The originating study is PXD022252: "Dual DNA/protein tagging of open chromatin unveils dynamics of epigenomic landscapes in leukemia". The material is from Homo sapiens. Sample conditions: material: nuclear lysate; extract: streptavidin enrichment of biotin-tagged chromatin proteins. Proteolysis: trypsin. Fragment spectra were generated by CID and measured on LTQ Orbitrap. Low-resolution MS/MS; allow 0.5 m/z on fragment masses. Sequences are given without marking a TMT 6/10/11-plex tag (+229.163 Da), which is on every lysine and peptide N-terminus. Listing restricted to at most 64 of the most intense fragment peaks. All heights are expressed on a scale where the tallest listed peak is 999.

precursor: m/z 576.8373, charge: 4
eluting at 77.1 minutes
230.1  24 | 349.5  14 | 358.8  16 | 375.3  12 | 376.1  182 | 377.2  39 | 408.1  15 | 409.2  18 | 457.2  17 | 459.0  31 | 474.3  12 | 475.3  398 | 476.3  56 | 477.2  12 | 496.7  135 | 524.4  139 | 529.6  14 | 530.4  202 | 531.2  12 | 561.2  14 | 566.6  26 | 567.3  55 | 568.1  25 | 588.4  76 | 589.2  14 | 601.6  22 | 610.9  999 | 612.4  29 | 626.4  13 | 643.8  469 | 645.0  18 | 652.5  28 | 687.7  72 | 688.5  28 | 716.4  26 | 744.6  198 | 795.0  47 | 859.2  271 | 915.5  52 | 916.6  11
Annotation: 475.3: y2 | 859.2: b14^2 | 744.6: b12^2 | 376.1: y1 | 588.4: y3 | 687.7: b11^2 | 476.3: y2 isotope | 915.5: b15^2 | 795.0: b13^2 | 377.2: y1 isotope | 652.5: b10^2 | 716.4: y4 | 589.2: y3 isotope
Proposed peptide: RLEDGAEGVFAITQLVK
Confidence: 99%
Other possibilities: none in contention
PTMs: only the fixed ones
Elemental formula: C98[13C]8H176N24[15N]2O30
Mass error: -2.3 ppm
Bond coverage: 7 of 16
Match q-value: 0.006
Source protein: PR domain zinc finger protein 15 (PRDM15, P57071)
Protein positions: 55-71
Species: Homo sapiens
Measured neutral mass: 2303.320 Da